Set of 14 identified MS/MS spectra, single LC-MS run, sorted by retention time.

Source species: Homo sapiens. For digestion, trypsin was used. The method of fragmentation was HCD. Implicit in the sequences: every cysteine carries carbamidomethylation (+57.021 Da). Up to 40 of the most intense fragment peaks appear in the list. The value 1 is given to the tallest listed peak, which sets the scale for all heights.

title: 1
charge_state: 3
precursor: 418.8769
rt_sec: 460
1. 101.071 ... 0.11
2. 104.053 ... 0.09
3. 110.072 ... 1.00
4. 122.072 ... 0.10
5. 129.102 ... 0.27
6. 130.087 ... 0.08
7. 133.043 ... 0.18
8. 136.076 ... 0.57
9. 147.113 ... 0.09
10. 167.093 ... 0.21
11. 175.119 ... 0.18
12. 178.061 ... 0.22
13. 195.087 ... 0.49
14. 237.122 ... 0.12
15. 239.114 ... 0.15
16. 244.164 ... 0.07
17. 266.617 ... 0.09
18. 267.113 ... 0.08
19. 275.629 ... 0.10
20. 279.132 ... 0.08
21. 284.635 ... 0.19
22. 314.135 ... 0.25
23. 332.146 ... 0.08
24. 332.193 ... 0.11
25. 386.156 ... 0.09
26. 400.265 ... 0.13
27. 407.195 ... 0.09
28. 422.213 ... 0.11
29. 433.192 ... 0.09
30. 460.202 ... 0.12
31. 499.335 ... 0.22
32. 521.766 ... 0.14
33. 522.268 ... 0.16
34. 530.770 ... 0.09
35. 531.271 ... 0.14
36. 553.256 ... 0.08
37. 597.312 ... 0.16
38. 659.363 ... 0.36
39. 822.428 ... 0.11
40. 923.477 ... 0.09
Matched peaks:
147.113: y1 +K
244.164: y2 +P
400.265: y3 +R
499.335: y4 +V
659.363: y5 +C
822.428: y6 +Y
923.477: y7 +T
530.770: y8²⁺ +H
195.087: b2 +GH
332.146: b3 +H
433.192: b4 +T
129.102: y1-H2O
130.087: y1-NH3
521.766: y8-H2O²⁺
314.135: b3-H2O
167.093: a2
239.114: internal HT
110.072: immonium H
133.043: immonium C(cam)
136.076: immonium Y
522.268: y8-H2O²⁺+i
Best match: GHHTYCVRPK - 99%
Matched intensity: 68%
Bonds covered: 8 of 9

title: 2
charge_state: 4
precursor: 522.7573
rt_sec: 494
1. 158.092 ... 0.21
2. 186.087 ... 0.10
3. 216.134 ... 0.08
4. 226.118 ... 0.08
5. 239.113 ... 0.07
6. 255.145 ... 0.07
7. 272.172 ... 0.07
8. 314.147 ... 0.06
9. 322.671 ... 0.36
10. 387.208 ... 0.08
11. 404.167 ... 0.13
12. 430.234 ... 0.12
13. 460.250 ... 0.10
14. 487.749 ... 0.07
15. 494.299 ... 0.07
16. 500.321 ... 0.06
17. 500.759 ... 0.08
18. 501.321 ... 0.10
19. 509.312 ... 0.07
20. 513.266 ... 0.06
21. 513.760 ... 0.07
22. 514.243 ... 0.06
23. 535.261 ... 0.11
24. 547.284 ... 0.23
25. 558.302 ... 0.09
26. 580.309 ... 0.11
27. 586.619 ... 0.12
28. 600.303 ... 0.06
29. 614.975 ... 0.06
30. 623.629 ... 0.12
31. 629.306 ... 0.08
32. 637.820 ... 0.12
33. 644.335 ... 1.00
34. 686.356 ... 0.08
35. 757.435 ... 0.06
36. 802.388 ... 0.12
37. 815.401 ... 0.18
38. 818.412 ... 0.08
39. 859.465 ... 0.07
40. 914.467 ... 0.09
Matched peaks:
272.172: y2 +PR
460.250: y4 +ST
547.284: y5 +S
644.335: y6 +P
322.671: y6²⁺
859.465: y8 +SK
430.234: y8²⁺
487.749: y9²⁺ +D
580.309: y11²⁺ +GK
387.208: y11³⁺
637.820: y12²⁺ +N(deam)
802.388: y15²⁺ +SNQ
535.261: y15³⁺
158.092: y1-NH3
255.145: y2-NH3
629.306: y12-NH3²⁺
216.134: internal KS
Best match: (carb)-NAQKSNQN(deam)GKDSKPSSTPR - 95%
Matched intensity: 60%
Bonds covered: 9 of 18

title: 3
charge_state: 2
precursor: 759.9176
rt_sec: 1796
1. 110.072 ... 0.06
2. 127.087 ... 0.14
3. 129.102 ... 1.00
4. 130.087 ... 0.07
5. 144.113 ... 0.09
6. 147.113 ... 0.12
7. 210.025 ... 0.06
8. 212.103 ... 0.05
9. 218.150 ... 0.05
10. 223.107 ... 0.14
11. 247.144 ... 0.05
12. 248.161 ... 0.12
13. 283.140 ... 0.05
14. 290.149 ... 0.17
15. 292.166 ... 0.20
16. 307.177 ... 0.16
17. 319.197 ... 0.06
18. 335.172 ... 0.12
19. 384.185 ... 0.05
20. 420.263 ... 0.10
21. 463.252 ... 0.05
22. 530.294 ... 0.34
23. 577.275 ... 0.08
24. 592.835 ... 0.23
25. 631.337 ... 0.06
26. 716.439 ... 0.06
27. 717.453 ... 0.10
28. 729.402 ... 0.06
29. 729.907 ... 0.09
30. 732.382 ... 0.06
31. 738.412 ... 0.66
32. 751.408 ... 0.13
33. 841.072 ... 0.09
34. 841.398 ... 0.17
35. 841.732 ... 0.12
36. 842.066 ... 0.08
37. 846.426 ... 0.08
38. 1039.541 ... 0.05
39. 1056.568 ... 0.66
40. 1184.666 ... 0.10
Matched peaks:
147.113: y1 +K
248.161: y2 +T
319.197: y3 +A
530.294: y5 +PN
631.337: y6 +T
732.382: y7 +T
846.426: y8 +N
1056.568: y10 +PL
1184.666: y11 +K
592.835: y11²⁺
335.172: b2 +(carb)-KY
129.102: y1-H2O
130.087: y1-NH3
1039.541: y10-NH3
144.113: a1
307.177: a2
751.408: precursor-NH3²⁺
283.140: internal PNA
384.185: internal TPNA
Best match: (carb)-KYKPLNTTPNATK - 98%
Matched intensity: 58%
Bonds covered: 9 of 12

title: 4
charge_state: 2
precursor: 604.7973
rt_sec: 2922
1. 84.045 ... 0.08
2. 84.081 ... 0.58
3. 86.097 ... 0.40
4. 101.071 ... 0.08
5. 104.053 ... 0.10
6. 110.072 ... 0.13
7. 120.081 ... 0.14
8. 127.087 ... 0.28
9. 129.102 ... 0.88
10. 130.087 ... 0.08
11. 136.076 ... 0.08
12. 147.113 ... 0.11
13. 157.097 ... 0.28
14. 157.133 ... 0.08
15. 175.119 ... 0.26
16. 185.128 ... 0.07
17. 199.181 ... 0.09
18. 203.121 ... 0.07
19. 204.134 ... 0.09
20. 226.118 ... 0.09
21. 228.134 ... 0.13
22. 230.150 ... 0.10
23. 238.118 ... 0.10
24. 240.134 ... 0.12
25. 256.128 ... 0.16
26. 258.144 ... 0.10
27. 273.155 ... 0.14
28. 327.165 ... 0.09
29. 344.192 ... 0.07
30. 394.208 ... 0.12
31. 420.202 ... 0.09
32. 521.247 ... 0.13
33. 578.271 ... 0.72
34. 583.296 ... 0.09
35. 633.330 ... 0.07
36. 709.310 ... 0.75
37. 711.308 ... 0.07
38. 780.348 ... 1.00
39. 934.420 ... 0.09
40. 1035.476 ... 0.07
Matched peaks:
175.119: y1 +R
420.202: y3 +MN
521.247: y4 +T
578.271: y5 +G
709.310: y6 +M
780.348: y7 +A
157.097: b2 +GV
258.144: b3 +T
934.420: y8-NH3
1035.476: y9-NH3
240.134: b3-H2O
129.102: a2
230.150: a3
273.155: internal TK(carb)
344.192: internal TK(carb)A
104.053: immonium M
Best match: GVTK(carb)AMGTMNR - 95%
Matched intensity: 60%
Bonds covered: 8 of 10

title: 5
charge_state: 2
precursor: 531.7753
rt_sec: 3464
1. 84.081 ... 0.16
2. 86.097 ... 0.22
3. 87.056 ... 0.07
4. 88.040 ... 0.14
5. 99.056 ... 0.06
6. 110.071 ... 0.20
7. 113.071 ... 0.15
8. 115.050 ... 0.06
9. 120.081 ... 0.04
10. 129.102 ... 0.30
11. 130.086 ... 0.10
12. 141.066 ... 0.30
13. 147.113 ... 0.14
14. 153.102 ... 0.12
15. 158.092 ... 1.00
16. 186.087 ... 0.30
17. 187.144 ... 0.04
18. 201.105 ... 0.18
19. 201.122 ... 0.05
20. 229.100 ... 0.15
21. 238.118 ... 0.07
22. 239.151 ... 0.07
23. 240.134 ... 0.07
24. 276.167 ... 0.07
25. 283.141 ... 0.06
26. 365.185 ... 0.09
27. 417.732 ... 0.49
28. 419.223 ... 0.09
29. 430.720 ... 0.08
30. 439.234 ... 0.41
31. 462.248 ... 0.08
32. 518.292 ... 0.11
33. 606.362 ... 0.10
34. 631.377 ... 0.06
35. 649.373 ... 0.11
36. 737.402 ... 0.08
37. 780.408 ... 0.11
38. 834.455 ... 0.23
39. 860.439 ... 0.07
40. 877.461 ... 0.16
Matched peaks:
147.113: y1 +K
365.185: y3 +SM
606.362: y5 +LK
737.402: y6 +M
834.455: y7 +P
417.732: y7²⁺
129.102: y1-H2O
130.086: y1-NH3
84.081: immonium K-NH3
86.097: immonium L/I
87.056: immonium N
Best match: (carb)-NAPMLKSMK - 90% / NAPMLK(carb)SMK - 10%
The doubt is over which residue is modified.
Matched intensity: 31%
Bonds covered: 5 of 8

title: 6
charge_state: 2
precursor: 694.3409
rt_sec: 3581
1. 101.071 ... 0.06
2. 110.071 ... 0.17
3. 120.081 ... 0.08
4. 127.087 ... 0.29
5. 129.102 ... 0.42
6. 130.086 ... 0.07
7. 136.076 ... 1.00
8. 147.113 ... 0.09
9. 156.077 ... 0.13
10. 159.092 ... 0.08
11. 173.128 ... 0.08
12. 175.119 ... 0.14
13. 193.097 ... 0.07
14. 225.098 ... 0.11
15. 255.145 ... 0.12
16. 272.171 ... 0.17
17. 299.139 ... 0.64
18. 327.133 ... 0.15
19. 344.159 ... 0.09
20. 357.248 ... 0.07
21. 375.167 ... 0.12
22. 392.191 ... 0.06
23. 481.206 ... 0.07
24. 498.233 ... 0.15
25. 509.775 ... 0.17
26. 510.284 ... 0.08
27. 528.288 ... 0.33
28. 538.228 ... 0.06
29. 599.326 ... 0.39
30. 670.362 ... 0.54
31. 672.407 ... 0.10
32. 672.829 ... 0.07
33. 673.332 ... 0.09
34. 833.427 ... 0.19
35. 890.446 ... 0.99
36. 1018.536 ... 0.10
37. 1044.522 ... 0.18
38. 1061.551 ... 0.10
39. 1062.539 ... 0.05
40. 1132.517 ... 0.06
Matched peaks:
175.119: y1 +R
272.171: y2 +P
528.288: y5 +GAQ
599.326: y6 +A
670.362: y7 +A
833.427: y8 +Y
890.446: y9 +G
1018.536: y10 +K
509.775: y10²⁺
498.233: b3 +(carb)-YYK
255.145: y2-NH3
481.206: b3-NH3
538.228: b4-NH3
101.071: immonium Q
136.076: immonium Y
Best match: (carb)-YYKGYAAGAQPR - 99%
Matched intensity: 56%
Bonds covered: 8 of 11

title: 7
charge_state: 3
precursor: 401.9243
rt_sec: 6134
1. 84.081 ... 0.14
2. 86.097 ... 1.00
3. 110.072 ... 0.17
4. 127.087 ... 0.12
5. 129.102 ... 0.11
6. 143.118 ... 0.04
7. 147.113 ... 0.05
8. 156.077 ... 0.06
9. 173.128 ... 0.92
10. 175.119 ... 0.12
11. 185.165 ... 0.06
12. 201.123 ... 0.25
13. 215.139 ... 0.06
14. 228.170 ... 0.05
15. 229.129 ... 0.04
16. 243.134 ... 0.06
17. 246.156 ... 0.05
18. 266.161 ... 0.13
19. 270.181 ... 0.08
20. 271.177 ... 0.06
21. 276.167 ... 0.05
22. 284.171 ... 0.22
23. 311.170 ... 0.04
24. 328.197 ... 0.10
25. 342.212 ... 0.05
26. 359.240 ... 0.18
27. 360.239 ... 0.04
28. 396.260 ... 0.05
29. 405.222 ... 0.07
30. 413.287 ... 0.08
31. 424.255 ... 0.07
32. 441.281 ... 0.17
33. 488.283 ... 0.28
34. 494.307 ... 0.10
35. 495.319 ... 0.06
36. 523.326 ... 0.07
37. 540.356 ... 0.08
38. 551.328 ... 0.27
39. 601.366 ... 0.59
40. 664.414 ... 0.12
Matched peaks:
147.113: y1 +K
284.171: y2 +H
494.307: y4 +PI
551.328: y5 +G
276.167: y5²⁺
664.414: y6 +L
271.177: b2 +(carb)-VK
328.197: b3 +G
441.281: b4 +L
129.102: y1-H2O
266.161: y2-H2O
127.087: b2-H2O²⁺
311.170: b3-NH3
424.255: b4-NH3
523.326: b5-NH3
413.287: a4
270.181: internal GLV
405.222: internal GPIH
84.081: immonium K-NH3
86.097: immonium L/I
110.072: immonium H
Best match: (carb)-VKGLVLGPIHK - 99%
Matched intensity: 51%
Bonds covered: 8 of 10

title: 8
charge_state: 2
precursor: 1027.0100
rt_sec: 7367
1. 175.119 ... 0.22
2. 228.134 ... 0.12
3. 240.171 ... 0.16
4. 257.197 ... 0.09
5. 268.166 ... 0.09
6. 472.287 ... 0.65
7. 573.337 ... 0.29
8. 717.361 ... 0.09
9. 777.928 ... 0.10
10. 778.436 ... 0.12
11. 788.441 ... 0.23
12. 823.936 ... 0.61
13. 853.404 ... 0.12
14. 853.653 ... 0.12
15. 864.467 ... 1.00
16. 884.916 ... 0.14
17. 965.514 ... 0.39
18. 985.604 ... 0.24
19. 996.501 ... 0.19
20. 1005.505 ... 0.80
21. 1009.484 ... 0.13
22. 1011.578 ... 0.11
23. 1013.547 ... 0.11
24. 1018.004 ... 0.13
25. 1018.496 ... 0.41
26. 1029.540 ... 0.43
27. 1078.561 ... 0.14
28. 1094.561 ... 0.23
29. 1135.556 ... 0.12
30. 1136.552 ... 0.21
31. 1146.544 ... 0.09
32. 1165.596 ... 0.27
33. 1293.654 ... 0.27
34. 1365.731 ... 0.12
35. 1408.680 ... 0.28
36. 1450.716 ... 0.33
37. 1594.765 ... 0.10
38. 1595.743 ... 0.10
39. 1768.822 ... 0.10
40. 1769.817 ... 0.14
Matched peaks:
175.119: y1 +R
472.287: y4 +PSL
573.337: y5 +T
864.467: y8 +PGH
965.514: y9 +T
1094.561: y10 +E
1165.596: y11 +A
1293.654: y12 +Q
1408.680: y13 +D
1594.765: y14 +W
1768.822: y16 +SS
884.916: y16²⁺
268.166: b2-NH3
257.197: a2
1018.004: precursor-H2O²⁺
1018.496: precursor-NH3²⁺
1769.817: y16+i
Best match: (carb)-KLSSWDQAETPGHTPSLR - 99%
Matched intensity: 50%
Bonds covered: 11 of 17

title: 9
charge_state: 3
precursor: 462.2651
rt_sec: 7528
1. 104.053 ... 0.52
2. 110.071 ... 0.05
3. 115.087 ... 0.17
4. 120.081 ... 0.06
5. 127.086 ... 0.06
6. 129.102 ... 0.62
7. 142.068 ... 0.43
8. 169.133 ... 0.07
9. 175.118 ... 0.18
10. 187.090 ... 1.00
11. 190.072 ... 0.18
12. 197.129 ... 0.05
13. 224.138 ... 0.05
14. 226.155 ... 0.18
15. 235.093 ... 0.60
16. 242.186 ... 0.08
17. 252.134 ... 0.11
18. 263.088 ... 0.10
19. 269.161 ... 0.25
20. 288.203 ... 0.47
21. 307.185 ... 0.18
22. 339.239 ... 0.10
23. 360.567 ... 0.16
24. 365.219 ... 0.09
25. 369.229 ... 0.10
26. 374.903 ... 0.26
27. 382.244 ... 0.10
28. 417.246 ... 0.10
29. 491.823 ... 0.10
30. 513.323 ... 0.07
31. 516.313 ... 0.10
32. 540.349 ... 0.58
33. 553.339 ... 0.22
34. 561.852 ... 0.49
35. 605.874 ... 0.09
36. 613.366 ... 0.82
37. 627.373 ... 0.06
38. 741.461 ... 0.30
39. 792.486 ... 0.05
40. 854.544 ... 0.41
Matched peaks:
175.118: y1 +R
288.203: y2 +L
417.246: y3 +E
516.313: y4 +V
613.366: y5 +P
307.185: y5²⁺
741.461: y6 +K
854.544: y7 +L
491.823: y8²⁺ +K
540.349: y9²⁺ +P
360.567: y9³⁺
605.874: y10²⁺ +M
169.133: internal PV-CO
197.129: internal PV
226.155: internal PK
242.186: internal KL
339.239: internal PKL
104.053: immonium M
Best match: (carb)-MMPKLKPVELR - 99%
Matched intensity: 47%
Bonds covered: 10 of 10

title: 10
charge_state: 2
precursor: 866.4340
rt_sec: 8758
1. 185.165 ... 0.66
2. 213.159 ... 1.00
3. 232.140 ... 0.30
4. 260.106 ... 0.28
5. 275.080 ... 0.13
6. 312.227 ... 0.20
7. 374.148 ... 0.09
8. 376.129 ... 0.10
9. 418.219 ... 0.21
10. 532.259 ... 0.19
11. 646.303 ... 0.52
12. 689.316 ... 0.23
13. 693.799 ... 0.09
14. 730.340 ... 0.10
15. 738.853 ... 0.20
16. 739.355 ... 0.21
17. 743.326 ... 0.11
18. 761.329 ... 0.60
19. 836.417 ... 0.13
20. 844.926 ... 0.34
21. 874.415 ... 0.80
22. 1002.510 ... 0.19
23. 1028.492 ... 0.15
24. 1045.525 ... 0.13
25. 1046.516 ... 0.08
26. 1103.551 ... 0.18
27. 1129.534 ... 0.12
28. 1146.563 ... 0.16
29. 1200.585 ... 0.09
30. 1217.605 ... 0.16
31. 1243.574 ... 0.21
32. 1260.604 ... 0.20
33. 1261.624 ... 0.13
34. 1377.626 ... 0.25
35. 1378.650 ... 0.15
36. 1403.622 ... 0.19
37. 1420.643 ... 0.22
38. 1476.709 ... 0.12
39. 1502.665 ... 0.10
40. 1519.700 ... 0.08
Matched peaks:
232.140: y2 +GR
418.219: y3 +W
532.259: y4 +N
646.303: y5 +N
761.329: y6 +D
874.415: y7 +L
1002.510: y8 +K
1103.551: y9 +T
1217.605: y10 +N
1377.626: y11 +C
689.316: y11²⁺
1476.709: y12 +V
738.853: y12²⁺
1200.585: b10
743.326: y6-H2O
730.340: y12-NH3²⁺
185.165: internal IV-CO
213.159: internal IV
260.106: internal VC
275.080: internal CN
374.148: internal VCN
376.129: internal CNT
739.355: y12²⁺+i
Best match: (carb)-VIVCNTKLDNNWGR - 90% / VIVCNTK(carb)LDNNWGR - 5%
The doubt is over which residue is modified.
Matched intensity: 71%
Bonds covered: 11 of 13

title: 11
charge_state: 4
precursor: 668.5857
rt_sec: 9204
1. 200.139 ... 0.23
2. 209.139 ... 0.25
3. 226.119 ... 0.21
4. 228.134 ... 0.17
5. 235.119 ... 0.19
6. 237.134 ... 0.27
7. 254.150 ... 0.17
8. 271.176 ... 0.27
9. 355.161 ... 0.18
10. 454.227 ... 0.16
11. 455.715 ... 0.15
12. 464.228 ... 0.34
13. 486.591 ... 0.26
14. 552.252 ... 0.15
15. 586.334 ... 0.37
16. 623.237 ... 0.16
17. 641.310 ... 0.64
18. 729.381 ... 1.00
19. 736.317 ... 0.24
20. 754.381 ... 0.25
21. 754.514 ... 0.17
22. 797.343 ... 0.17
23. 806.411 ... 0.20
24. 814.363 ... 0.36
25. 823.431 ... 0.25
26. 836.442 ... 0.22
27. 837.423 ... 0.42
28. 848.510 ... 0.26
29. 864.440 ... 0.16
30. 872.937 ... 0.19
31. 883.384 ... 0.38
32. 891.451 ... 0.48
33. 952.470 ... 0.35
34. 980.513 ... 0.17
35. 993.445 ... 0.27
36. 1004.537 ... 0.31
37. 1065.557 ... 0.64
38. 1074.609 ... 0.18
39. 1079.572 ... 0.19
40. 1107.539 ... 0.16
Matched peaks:
641.310: y6
891.451: y8 +HI
1004.537: y9 +L
729.381: y13²⁺
486.591: y13³⁺
837.423: y15²⁺ +SE
872.937: y16²⁺ +A
814.363: b6
464.228: b7²⁺ +L
552.252: b4-NH3
797.343: b6-NH3
455.715: b7-NH3²⁺
200.139: internal NL-CO
226.119: internal PQ
228.134: internal NL
355.161: internal EPQ
454.227: internal PQEV
Best match: (carb)-HPYKMNLASEPQEVLHIGSAHNR - 90%
Matched intensity: 48%
Bonds covered: 7 of 22

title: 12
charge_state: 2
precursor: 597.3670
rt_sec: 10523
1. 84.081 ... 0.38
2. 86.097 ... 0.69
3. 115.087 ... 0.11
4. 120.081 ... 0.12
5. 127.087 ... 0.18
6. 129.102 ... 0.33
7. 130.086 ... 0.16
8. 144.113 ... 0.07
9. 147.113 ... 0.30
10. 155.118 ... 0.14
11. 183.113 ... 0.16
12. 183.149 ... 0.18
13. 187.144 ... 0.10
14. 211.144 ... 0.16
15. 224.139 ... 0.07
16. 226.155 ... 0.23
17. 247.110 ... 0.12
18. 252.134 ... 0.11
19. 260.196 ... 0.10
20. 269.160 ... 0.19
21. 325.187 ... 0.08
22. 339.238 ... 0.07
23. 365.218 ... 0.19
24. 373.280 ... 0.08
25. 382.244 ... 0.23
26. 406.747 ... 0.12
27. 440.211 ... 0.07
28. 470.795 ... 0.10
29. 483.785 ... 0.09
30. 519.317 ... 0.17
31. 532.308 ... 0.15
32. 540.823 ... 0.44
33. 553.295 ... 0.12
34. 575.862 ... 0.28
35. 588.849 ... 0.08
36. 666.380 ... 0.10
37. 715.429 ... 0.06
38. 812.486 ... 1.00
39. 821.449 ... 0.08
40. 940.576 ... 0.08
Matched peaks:
147.113: y1 +K
260.196: y2 +I
373.280: y3 +L
715.429: y6 +VQD
812.486: y7 +P
406.747: y7²⁺
940.576: y8 +K
470.795: y8²⁺
519.317: y9²⁺ +P
382.244: b3 +(carb)-LPK
821.449: b7
130.086: y1-NH3
365.218: b3-NH3
129.102: a1
226.155: a2
588.849: precursor-NH3²⁺
325.187: internal PVQ
440.211: internal PVQD
553.295: internal PVQDL
666.380: internal PVQDLI
84.081: immonium K-NH3
86.097: immonium L/I
Best match: (carb)-LPKPVQDLIK - 99%
Matched intensity: 63%
Bonds covered: 7 of 9

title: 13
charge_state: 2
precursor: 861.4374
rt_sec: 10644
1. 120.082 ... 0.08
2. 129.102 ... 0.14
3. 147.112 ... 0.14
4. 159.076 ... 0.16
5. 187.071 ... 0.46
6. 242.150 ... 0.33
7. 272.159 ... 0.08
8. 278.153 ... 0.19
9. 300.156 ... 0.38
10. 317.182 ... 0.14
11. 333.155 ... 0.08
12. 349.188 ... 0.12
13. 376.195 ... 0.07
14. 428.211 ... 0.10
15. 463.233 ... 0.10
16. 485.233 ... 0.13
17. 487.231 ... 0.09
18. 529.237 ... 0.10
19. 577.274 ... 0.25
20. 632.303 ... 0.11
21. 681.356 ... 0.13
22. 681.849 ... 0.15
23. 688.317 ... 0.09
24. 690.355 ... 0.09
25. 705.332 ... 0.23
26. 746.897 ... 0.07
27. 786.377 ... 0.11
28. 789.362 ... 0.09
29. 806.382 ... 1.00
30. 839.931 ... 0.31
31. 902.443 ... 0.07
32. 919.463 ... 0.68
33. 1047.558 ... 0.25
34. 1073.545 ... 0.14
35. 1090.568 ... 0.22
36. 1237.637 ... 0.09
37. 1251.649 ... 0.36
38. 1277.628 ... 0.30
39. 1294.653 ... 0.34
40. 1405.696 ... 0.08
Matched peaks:
147.112: y1 +K
278.153: y2 +M
349.188: y3 +A
463.233: y4 +N
577.274: y5 +N
705.332: y6 +Q
806.382: y7 +T
919.463: y8 +I
1090.568: y9 +K(carb)
1237.637: y10 +F
1294.653: y11 +G
187.071: b2 +DA
300.156: b3 +L
428.211: b4 +Q
485.233: b5 +G
632.303: b6 +F
129.102: y1-H2O
789.362: y7-NH3
902.443: y8-NH3
1073.545: y9-NH3
1277.628: y11-NH3
1405.696: y12-NH3
786.377: b7-NH3
159.076: a2
272.159: a3
242.150: internal LQ
333.155: internal QGF
376.195: internal GFK(carb)
120.082: immonium F
Best match: DALQGFK(carb)ITQNNAMK - 99%
Matched intensity: 78%
Bonds covered: 13 of 14

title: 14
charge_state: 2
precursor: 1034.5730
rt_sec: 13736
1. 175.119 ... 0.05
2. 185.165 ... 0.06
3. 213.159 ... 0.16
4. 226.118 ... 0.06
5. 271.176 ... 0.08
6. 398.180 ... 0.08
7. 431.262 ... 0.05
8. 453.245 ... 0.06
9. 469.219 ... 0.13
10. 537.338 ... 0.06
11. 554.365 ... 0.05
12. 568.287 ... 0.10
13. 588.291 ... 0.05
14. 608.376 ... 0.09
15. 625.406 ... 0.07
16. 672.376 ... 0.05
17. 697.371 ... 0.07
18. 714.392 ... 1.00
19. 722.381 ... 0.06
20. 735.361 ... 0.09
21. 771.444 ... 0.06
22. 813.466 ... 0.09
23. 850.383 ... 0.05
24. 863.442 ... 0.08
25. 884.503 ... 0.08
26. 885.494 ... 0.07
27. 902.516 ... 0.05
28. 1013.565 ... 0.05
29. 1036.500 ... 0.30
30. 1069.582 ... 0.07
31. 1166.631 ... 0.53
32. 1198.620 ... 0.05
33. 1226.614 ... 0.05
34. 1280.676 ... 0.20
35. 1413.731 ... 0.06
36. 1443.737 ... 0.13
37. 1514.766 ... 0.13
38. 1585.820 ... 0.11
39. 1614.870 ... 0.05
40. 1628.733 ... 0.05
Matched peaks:
431.262: y4
714.392: y6 +PW
813.466: y7 +V
884.503: y8 +A
1069.582: y10 +GQ
1166.631: y11 +P
1280.676: y12 +N
1443.737: y13 +Y
722.381: y13²⁺
1514.766: y14 +A
1585.820: y15 +A
554.365: b5
625.406: b6 +A
902.516: b8 +YN
697.371: y6-NH3
537.338: b5-NH3
608.376: b6-NH3
771.444: b7-NH3
885.494: b8-NH3
185.165: internal LV-CO
213.159: internal LV
271.176: internal KAA
398.180: internal PWN
453.245: internal PGQAV
469.219: internal PWNA
568.287: internal PWNAV
Best match: (carb)-VLVKAAYNPGQAVPWNAVK - 95%
Matched intensity: 77%
Bonds covered: 10 of 18